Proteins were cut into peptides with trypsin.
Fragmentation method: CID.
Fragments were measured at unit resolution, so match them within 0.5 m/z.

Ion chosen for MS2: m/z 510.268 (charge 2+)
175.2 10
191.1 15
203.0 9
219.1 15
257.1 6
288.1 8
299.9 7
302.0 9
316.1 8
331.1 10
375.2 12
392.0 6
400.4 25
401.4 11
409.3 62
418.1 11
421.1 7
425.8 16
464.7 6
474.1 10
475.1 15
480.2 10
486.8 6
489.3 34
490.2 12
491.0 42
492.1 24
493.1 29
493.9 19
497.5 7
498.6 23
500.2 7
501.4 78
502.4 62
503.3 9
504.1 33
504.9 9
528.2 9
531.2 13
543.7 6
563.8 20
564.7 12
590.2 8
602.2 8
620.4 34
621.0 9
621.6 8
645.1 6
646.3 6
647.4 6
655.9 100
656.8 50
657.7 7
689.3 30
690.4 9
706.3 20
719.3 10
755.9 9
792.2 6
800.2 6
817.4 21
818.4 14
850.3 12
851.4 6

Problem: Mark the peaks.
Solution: 288.1 [y2] | 375.2 [y3] | 489.3 [y4] | 602.2 [y5] | 689.3 [y6] | 817.4 [y7] | 409.3 [y7²⁺] | 203.0 [b2] | 331.1 [b3] | 418.1 [b4] | 531.2 [b5] | 645.1 [b6] | 800.2 [y7-NH3] | 175.2 [y1 or a2] | 501.4 [precursor-H2O²⁺] | 490.2 [y4 iso1] | 690.4 [y6 iso1] | 818.4 [y7 iso1]

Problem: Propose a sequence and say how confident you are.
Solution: AMQSLNSLR
ID confidence: confident, 99%